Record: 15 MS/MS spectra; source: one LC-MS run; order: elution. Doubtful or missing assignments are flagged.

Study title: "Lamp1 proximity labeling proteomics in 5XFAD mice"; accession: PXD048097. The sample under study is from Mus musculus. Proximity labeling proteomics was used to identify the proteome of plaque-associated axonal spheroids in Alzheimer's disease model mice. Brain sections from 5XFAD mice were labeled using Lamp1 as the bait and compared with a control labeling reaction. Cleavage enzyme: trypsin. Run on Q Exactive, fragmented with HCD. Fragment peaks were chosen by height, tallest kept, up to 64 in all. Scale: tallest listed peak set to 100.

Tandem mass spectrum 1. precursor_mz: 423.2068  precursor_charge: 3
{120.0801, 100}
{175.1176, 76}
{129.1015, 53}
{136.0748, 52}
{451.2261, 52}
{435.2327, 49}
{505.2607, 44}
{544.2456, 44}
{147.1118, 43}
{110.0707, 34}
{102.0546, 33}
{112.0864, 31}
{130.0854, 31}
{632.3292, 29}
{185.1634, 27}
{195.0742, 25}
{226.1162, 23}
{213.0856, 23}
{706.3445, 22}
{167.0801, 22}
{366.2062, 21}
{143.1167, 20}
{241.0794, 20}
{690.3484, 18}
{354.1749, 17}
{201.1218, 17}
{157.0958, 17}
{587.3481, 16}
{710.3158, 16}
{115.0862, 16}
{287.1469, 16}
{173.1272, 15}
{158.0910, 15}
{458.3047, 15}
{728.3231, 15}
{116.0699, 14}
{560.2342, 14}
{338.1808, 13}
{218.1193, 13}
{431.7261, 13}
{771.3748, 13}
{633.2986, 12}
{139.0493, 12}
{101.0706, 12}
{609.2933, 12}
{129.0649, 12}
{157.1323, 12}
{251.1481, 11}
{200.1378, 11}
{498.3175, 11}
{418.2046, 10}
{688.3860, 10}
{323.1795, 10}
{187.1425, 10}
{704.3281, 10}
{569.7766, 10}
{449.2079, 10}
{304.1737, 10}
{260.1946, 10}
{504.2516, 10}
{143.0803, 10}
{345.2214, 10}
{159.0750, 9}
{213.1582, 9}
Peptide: EEFRPSAP(+15.99)YR (prob. 60%); other (prob. 40%)
Marked peaks: 175.1176: y1, 338.1808: y2, 451.2261: y3, 226.1162: y3++, 609.2933: y5, 706.3445: y6, 431.7261: y7++, 505.2607: y8++, 569.7766: y9++, 158.0910: y1-NH3, 504.2516: y4-H2O, 241.0794: b2-H2O, 544.2456: b4-H2O, 728.3231: b6-H2O, 102.0546: a1, 112.0864: imm(R-NH3), 120.0801: imm(F), 136.0748: imm(Y)

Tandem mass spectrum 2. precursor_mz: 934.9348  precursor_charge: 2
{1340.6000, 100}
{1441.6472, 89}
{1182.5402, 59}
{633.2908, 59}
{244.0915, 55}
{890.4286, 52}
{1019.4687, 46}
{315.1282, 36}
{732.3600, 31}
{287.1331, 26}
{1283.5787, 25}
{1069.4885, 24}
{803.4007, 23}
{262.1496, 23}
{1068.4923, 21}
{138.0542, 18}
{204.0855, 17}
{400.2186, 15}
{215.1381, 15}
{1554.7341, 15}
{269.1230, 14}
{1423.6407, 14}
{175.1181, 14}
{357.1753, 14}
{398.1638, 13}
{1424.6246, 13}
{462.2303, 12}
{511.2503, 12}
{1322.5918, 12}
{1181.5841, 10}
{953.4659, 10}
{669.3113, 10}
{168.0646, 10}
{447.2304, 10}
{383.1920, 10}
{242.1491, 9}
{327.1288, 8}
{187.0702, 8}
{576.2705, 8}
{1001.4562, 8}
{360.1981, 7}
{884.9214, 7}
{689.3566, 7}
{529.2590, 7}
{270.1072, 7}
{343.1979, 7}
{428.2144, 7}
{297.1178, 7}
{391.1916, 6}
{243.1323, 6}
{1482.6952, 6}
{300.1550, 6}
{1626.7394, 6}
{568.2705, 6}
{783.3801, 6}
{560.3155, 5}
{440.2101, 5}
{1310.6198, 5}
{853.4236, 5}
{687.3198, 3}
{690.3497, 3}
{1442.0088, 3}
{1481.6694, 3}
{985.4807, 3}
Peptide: IEGSGDQ(+0.98)IDTYELSGGAR (prob. 55%); IEGSGDQIDTYELSGGAR selected as M+1 (prob. 35%)
A deamidated peptide is hard to tell from a heavier isotope of the unmodified one.
Marked peaks (top candidate): 175.1181: y1, 360.1981: y4, 447.2304: y5, 560.3155: y6, 689.3566: y7, 953.4659: y9, 1068.4923: y10, 1181.5841: y11, 1310.6198: y12, 243.1323: b2, 300.1550: b3, 215.1381: a2, 1069.4885: y10 iso1

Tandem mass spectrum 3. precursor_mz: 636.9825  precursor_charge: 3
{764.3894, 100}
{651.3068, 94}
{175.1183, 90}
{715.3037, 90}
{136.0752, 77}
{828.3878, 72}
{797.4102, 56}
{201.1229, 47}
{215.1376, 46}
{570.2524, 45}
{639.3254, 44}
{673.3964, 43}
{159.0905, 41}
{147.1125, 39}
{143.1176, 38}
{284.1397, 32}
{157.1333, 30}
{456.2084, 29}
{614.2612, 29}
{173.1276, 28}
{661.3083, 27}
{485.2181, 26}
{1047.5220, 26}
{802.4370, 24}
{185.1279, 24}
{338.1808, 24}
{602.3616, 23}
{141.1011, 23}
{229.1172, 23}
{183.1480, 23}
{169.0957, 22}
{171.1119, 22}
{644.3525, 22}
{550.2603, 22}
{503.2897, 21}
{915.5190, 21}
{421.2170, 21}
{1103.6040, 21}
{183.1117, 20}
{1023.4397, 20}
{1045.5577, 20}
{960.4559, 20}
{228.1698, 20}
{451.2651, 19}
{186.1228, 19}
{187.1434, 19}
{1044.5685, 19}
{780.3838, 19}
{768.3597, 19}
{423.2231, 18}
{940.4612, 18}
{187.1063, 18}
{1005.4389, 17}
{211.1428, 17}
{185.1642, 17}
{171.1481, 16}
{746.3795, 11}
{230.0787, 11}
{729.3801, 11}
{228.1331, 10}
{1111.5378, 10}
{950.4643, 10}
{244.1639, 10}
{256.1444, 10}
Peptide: VKPASAENPWLTEYM(+15.99)R selected as M+1 (prob. 90%)
Theoretical neutral mass: 1906.9247 Da
Bond coverage: 7 of 15
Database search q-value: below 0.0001
Marked peaks: 175.1183: y1, 485.2181: y3, 614.2612: y4, 715.3037: y5, 828.3878: y6, 228.1698: b2, 797.4102: b8, 421.2170: y3-CH4SO, 550.2603: y4-CH4SO, 651.3068: y5-CH4SO, 764.3894: y6-CH4SO, 950.4643: y7-CH4SO, 1047.5220: y8-CH4SO, 211.1428: b2-NH3, 780.3838: b8-NH3, 639.3254: b12-NH3++, 456.2084: int(PASAE), 570.2524: int(PASAEN), 136.0752: imm(Y), 159.0905: imm(W)

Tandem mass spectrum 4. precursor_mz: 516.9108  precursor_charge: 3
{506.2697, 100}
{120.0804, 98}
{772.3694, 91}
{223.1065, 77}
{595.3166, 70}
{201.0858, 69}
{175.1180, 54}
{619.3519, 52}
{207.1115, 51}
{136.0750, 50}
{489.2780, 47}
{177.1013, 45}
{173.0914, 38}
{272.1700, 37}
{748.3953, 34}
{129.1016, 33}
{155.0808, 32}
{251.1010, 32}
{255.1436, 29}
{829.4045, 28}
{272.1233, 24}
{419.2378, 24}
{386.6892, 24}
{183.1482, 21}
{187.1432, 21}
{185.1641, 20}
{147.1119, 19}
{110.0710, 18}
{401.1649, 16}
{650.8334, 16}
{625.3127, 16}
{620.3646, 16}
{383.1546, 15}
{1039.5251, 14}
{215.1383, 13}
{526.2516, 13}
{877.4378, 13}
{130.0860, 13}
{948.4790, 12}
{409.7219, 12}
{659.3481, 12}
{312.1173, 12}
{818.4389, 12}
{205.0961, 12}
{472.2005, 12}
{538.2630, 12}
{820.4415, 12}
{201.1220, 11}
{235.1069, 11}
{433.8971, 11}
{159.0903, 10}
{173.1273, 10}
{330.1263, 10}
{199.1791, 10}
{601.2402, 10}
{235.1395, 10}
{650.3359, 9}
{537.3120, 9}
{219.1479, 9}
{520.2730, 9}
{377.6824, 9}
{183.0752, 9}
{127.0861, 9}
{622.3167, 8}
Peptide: AEAEAQ(+0.98)AEELSFPR (prob. 98%)
Theoretical neutral mass: 1547.7104 Da
Bond coverage: 12 of 13
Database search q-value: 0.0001
Marked peaks: 175.1180: y1, 272.1700: y2, 419.2378: y3, 506.2697: y4, 619.3519: y5, 748.3953: y6, 877.4378: y7, 948.4790: y8, 201.0858: b2, 272.1233: b3, 401.1649: b4, 472.2005: b5, 601.2402: b6, 255.1436: y2-NH3, 183.0752: b2-H2O, 383.1546: b4-H2O, 173.0914: a2, 312.1173: int(EAE-H2O), 330.1263: int(EAE), 120.0804: imm(F)

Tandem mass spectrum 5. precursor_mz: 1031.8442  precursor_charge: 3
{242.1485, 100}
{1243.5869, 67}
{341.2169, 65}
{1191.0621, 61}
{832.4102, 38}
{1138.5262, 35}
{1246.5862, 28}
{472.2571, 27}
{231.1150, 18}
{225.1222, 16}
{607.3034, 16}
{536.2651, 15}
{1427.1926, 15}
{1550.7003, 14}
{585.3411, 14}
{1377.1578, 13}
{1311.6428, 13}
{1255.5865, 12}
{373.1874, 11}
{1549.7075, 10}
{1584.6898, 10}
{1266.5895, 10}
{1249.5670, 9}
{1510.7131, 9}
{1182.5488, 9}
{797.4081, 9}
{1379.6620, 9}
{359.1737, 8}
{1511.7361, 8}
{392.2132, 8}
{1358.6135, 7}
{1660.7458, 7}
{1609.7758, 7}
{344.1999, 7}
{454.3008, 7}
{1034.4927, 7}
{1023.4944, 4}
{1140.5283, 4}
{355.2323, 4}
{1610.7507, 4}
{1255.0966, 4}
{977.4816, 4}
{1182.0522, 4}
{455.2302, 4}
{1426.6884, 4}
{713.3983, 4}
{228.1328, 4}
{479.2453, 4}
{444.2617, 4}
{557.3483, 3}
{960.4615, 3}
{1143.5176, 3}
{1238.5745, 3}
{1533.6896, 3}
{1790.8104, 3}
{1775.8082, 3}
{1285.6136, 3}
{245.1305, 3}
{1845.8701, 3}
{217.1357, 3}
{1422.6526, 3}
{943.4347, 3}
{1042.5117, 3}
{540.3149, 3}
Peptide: LQVMIQPSEDIVRPEN(+0.98)GPEQPQAGSSASK (prob. 98%)
Theoretical neutral mass: 3092.5084 Da
Bond coverage: 15 of 28
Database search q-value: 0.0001
Marked peaks: 392.2132: y4, 479.2453: y5, 536.2651: y6, 607.3034: y7, 832.4102: y9, 960.4615: y10, 1243.5869: y13, 1358.6135: y14, 1584.6898: y16, 1034.4927: y20++, 1191.0621: y23++, 1255.0966: y24++, 1311.6428: y25++, 1377.1578: y26++, 1426.6884: y27++, 242.1485: b2, 341.2169: b3, 472.2571: b4, 585.3411: b5, 713.3983: b6, 359.1737: y8-H2O++, 943.4347: y10-NH3, 1182.0522: y23-H2O++, 1182.5488: y23-NH3++, 1246.5862: y24-NH3++, 225.1222: b2-NH3, 455.2302: b4-NH3, 444.2617: a4, 557.3483: a5, 217.1357: int(MI-CO), 228.1328: int(QV), 231.1150: int(VM), 245.1305: int(MI), 344.1999: int(VMI), 373.1874: int(MIQ)

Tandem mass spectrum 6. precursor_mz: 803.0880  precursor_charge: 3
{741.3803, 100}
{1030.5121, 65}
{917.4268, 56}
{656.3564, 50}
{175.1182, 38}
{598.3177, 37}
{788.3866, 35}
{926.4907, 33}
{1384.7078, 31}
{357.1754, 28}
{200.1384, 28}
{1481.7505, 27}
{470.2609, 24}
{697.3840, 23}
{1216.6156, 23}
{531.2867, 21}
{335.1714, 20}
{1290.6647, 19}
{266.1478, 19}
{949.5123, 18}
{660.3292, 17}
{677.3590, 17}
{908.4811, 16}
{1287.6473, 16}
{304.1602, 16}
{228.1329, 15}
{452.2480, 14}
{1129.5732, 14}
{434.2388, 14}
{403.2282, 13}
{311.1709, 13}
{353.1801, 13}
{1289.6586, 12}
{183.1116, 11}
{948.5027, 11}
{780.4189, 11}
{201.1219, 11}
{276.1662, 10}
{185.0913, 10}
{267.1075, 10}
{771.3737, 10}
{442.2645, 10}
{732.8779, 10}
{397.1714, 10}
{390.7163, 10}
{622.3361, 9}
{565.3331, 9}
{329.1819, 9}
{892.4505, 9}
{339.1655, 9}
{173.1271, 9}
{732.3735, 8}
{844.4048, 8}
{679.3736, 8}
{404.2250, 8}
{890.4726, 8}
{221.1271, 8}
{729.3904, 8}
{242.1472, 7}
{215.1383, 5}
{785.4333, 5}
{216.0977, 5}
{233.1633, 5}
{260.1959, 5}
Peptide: PSTAIQVTQPPASVLEQEQVER (prob. 99%)
Theoretical neutral mass: 2406.2391 Da
Bond coverage: 18 of 21
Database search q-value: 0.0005
Marked peaks: 175.1182: y1, 304.1602: y2, 403.2282: y3, 531.2867: y4, 266.1478: y4++, 660.3292: y5, 788.3866: y6, 917.4268: y7, 1030.5121: y8, 1129.5732: y9, 1216.6156: y10, 1287.6473: y11, 1384.7078: y12, 1481.7505: y13, 741.3803: y13++, 185.0913: b2, 357.1754: b4, 470.2609: b5, 598.3177: b6, 697.3840: b7, 926.4907: b9, 732.3735: y13-H2O++, 339.1655: b4-H2O, 452.2480: b5-H2O, 679.3736: b7-H2O, 780.4189: b8-H2O, 908.4811: b9-H2O, 329.1819: a4, 442.2645: a5, 173.1271: int(VT-CO), 183.1116: int(VT-H2O), 200.1384: int(QV-CO), 201.1219: int(VT), 228.1329: int(QV), 242.1472: int(IQ), 353.1801: int(PPAS), 565.3331: int(PPASVL), 732.8779: y13-H2O++ iso1

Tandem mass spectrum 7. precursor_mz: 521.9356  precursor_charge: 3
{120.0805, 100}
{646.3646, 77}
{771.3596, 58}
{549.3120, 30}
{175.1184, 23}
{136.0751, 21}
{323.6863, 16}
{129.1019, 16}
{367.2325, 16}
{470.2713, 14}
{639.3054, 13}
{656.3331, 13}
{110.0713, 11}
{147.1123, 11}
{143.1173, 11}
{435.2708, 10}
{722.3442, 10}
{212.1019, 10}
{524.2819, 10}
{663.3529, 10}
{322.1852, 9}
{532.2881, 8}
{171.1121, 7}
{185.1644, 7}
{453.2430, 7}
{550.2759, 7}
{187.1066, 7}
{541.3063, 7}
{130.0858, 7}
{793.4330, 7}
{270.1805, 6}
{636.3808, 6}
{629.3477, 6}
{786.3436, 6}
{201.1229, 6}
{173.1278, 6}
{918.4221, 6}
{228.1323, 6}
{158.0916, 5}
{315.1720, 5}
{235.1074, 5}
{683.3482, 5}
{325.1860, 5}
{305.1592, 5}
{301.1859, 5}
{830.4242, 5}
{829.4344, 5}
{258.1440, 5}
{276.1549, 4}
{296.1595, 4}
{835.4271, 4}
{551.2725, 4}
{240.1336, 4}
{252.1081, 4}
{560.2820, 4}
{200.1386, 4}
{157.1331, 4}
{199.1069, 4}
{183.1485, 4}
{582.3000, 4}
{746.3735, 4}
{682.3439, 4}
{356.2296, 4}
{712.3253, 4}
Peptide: K(+14.02)VNNADDFPNLFR (prob. 70%); other (prob. 30%)
Marked peaks: 175.1184: y1, 322.1852: y2, 435.2708: y3, 549.3120: y4, 646.3646: y5, 323.6863: y5++, 793.4330: y6, 356.2296: b3, 470.2713: b4, 541.3063: b5, 656.3331: b6, 771.3596: b7, 918.4221: b8, 158.0916: y1-NH3, 305.1592: y2-NH3, 532.2881: y4-NH3, 315.1720: y5-NH3++, 453.2430: b4-NH3, 524.2819: b5-NH3, 639.3054: b6-NH3, 200.1386: int(NL-CO), 212.1019: int(PN), 228.1323: int(NL), 325.1860: int(PNL), 120.0805: imm(F)

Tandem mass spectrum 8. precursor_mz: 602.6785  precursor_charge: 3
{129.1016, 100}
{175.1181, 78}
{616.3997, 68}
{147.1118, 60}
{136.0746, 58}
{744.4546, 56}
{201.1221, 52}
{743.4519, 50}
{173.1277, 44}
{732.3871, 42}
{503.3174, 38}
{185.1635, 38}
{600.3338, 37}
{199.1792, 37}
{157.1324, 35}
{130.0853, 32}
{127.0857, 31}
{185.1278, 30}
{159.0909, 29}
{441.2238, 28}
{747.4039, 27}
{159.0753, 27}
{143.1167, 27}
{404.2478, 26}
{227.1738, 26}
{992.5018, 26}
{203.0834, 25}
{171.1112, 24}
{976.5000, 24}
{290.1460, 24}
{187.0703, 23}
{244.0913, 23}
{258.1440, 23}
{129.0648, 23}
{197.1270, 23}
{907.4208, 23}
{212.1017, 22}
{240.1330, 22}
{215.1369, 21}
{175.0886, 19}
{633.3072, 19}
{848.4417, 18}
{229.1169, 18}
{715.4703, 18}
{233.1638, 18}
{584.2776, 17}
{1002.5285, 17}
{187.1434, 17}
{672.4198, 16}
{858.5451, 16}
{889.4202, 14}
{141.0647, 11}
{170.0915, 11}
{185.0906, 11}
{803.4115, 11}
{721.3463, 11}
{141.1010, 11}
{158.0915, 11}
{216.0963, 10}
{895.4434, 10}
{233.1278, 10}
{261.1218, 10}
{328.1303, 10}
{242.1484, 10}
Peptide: KLGSDVFTQNVIVGTVK selected as M+1 (prob. 99%)
Theoretical neutral mass: 1804.0094 Da
Bond coverage: 9 of 16
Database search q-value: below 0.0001
Marked peaks: 147.1118: y1, 404.2478: y4, 503.3174: y5, 616.3997: y6, 715.4703: y7, 600.3338: b6, 747.4039: b7, 848.4417: b8, 976.5000: b9, 129.1016: y1-H2O, 130.0853: y1-NH3, 141.1010: b3-H2O++, 240.1330: int(LGS-H2O), 258.1440: int(LGS)

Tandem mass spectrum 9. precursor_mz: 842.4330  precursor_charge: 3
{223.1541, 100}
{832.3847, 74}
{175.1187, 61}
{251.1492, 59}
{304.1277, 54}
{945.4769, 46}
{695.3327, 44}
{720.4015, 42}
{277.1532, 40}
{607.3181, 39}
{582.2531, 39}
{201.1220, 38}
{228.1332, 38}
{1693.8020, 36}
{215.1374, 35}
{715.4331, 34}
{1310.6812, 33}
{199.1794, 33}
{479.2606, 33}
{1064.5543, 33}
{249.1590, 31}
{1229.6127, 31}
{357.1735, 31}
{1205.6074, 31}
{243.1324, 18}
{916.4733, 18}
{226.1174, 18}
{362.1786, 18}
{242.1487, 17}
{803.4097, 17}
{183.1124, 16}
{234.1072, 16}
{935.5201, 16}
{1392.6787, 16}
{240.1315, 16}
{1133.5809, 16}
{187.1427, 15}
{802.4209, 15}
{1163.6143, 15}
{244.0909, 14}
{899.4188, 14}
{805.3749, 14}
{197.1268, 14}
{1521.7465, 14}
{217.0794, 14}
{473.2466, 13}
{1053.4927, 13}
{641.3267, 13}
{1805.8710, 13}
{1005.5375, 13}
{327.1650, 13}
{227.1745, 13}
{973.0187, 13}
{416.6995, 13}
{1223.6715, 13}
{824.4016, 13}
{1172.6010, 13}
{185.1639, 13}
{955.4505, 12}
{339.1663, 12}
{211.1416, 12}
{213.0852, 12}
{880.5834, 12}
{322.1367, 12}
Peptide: HIEVQILGDQYGNILHLYERD (prob. 99%)
Theoretical neutral mass: 2524.2710 Da
Bond coverage: 12 of 20
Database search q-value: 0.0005
Marked peaks: 582.2531: y4, 695.3327: y5, 832.3847: y6, 416.6995: y6++, 945.4769: y7, 473.2466: y7++, 1172.6010: y9, 1229.6127: y10, 1392.6787: y11, 1805.8710: y15, 251.1492: b2, 479.2606: b4, 240.1315: b4++, 607.3181: b5, 720.4015: b6, 1005.5375: b9, 1133.5809: b10, 339.1663: y5-H2O++, 1064.5543: y18-H2O++, 362.1786: b3-H2O, 223.1541: a2, 199.1794: int(IL-CO), 215.1374: int(IE-CO), 227.1745: int(IL), 228.1332: int(VQ), 242.1487: int(QI), 243.1324: int(IE), 244.0909: int(DQ), 249.1590: int(LY-CO), 277.1532: int(LY), 357.1735: int(EVQ)

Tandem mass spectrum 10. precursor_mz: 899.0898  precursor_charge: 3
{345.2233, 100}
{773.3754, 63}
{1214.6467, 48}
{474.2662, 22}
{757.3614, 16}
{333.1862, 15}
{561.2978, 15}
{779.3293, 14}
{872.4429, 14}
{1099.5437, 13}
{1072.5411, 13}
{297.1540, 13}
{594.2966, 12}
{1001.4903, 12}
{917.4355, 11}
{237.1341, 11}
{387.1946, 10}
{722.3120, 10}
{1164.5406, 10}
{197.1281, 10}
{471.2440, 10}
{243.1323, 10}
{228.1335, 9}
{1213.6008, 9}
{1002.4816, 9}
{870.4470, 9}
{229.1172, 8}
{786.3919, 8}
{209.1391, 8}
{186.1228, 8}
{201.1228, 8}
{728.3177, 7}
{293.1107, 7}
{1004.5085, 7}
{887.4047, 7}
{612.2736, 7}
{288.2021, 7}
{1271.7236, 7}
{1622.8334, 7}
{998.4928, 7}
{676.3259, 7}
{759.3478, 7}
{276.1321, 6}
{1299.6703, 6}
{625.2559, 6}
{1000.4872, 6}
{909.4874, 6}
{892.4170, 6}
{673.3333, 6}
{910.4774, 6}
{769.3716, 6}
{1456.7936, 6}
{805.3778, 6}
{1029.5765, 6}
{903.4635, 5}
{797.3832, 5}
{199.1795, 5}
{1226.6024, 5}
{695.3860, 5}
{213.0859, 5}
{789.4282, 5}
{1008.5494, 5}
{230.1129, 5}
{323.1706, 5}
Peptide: ITGTNAEVMPAQWEFQIGPC(+47.98)EGIR (prob. 40%); other (prob. 60%)
Marked peaks: 288.2021: y2, 345.2233: y3, 474.2662: y4, 625.2559: y5, 722.3120: y6, 779.3293: y7, 892.4170: y8, 786.3919: b8, 917.4355: b9, 197.1281: b2-H2O, 769.3716: b8-NH3, 297.1540: int(PAQ), 612.2736: int(PAQWE), 759.3478: int(PAQWEF)

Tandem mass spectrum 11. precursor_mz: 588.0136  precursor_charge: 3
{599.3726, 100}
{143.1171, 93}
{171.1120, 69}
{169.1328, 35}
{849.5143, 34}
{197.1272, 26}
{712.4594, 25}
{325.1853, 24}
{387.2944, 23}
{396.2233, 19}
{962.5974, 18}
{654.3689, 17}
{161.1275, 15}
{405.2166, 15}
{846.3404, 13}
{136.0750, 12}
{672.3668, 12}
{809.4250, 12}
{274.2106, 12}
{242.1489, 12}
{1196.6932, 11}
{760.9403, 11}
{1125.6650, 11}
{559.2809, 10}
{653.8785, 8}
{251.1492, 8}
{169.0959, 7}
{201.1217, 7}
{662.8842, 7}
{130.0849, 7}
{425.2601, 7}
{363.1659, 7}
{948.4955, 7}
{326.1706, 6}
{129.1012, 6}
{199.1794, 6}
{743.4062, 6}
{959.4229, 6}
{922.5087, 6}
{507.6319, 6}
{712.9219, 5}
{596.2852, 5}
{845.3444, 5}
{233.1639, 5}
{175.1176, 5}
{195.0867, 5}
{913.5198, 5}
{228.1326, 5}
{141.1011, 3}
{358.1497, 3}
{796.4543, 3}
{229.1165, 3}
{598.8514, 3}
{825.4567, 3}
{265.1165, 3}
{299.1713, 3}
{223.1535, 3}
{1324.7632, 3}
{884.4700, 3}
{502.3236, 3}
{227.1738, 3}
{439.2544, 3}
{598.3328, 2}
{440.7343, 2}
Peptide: unassigned

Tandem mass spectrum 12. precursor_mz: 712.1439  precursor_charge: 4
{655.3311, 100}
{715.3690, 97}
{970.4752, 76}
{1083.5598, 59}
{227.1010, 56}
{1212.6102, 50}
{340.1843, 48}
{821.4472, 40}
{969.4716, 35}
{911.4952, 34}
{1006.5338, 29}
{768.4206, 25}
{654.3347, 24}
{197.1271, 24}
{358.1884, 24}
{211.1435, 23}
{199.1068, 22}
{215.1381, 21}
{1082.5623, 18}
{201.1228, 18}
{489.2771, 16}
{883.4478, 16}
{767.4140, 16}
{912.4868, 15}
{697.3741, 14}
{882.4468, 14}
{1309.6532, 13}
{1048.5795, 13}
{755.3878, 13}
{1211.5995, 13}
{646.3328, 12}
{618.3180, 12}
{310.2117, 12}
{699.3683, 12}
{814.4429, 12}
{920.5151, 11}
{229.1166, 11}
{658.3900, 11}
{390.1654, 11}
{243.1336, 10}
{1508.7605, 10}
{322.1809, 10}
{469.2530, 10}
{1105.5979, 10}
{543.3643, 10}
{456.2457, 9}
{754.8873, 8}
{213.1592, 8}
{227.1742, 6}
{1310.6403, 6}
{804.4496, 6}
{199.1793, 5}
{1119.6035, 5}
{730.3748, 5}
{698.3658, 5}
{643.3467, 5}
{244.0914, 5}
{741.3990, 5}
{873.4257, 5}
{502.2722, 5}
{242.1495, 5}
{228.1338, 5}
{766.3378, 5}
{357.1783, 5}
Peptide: LTLPEYLPPHAVIYIDVPVPEVQSR (prob. 90%)
Theoretical neutral mass: 2844.5426 Da
Bond coverage: 7 of 24
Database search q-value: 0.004
Marked peaks: 489.2771: y4, 618.3180: y5, 715.3690: y6, 358.1884: y6++, 814.4429: y7, 911.4952: y8, 456.2457: y8++, 215.1381: b2, 804.4496: b14++, 197.1271: b2-H2O, 310.2117: b3-H2O, 699.3683: b6-H2O, 1105.5979: b20-H2O++, 340.1843: int(LPE), 357.1783: int(EVQ), 390.1654: int(PEY), 502.2722: int(PPHAV)

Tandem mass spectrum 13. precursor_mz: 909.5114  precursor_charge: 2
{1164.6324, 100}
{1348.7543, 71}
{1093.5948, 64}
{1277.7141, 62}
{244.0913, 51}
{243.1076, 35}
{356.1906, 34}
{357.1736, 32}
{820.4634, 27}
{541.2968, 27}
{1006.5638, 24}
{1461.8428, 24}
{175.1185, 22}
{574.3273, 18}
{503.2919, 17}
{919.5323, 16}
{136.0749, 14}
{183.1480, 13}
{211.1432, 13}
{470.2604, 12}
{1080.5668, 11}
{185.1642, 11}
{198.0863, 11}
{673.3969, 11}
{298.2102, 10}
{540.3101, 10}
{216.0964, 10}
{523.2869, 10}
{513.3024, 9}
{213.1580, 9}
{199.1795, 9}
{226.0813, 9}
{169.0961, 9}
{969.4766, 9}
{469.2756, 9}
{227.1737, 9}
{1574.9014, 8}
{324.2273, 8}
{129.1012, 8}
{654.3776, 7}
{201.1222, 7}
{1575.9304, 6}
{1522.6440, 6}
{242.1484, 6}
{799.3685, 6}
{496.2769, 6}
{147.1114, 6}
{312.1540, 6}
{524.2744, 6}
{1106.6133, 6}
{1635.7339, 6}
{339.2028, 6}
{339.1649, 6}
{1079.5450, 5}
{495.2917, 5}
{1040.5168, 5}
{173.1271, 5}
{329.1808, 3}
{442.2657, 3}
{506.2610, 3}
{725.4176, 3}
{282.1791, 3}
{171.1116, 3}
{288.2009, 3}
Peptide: N(+0.98)QLLAIASSVFVASQLR (prob. 55%); NQ(+0.98)LLAIASSVFVASQLR (prob. 40%)
The doubt is over which residue is modified.
Marked peaks (top candidate): 175.1185: y1, 288.2009: y2, 503.2919: y4, 574.3273: y5, 673.3969: y6, 820.4634: y7, 919.5323: y8, 1006.5638: y9, 1093.5948: y10, 1164.6324: y11, 1277.7141: y12, 1348.7543: y13, 1461.8428: y14, 244.0913: b2, 357.1736: b3, 470.2604: b4, 541.2968: b5, 654.3776: b6, 725.4176: b7, 226.0813: b2-H2O, 339.1649: b3-H2O, 523.2869: b5-H2O, 524.2744: b5-NH3, 216.0964: a2, 329.1808: a3, 442.2657: a4, 513.3024: a5, 171.1116: int(VA), 199.1795: int(LL-CO), 227.1737: int(LL), 242.1484: int(QL), 298.2102: int(LLA)

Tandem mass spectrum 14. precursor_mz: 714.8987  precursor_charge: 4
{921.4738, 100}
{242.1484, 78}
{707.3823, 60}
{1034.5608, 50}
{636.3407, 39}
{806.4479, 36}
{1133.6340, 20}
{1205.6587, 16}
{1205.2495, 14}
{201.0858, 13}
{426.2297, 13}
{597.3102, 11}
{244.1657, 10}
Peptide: IQPGETVLVTAAAGATGLAVIDVATNVFR selected as M+2 (prob. 90%)
Theoretical neutral mass: 2853.5600 Da
Bond coverage: 7 of 28
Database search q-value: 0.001
Marked peaks: 636.3407: y5, 707.3823: y6, 806.4479: y7, 921.4738: y8, 1034.5608: y9, 1133.6340: y10, 242.1484: b2

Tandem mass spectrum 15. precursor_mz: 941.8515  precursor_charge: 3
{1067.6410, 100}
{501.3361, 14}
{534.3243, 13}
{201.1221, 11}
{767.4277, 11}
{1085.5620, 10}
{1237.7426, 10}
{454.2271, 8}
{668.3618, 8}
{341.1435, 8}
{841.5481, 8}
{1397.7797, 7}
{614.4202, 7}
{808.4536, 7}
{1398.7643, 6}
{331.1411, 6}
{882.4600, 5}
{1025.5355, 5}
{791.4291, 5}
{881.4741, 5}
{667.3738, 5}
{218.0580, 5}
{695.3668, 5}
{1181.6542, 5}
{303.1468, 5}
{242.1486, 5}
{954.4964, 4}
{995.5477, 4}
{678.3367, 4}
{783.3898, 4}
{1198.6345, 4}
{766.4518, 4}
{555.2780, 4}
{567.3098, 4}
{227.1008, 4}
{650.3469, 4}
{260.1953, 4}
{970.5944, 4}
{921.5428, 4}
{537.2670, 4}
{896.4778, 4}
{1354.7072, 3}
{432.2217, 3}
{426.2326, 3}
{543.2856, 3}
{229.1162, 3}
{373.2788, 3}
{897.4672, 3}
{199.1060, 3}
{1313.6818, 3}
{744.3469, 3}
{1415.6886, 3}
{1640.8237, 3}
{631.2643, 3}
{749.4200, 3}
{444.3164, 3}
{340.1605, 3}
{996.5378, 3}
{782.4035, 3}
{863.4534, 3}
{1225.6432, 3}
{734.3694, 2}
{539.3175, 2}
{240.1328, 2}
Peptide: DIPN(+0.98)GATLLVGGFGLC(+57.02)GIPENLIGALLK (prob. 85%); other (prob. 15%)
Theoretical neutral mass: 2822.5252 Da
Bond coverage: 15 of 27
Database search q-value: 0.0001
Marked peaks: 260.1953: y2, 373.2788: y3, 444.3164: y4, 501.3361: y5, 614.4202: y6, 841.5481: y8, 970.5944: y9, 1067.6410: y10, 534.3243: y10++, 1237.7426: y12, 1397.7797: y13, 229.1162: b2, 783.3898: b8, 896.4778: b9, 995.5477: b10, 1313.6818: b14, 201.1221: a2, 199.1060: int(PE-CO), 218.0580: int(C(+57.02)G), 227.1008: int(PE), 242.1486: int(IGA), 331.1411: int(GLC(+57.02)), 341.1435: int(PEN), 454.2271: int(IPEN), 555.2780: int(PN(+0.98)GATL), 567.3098: int(PENLI)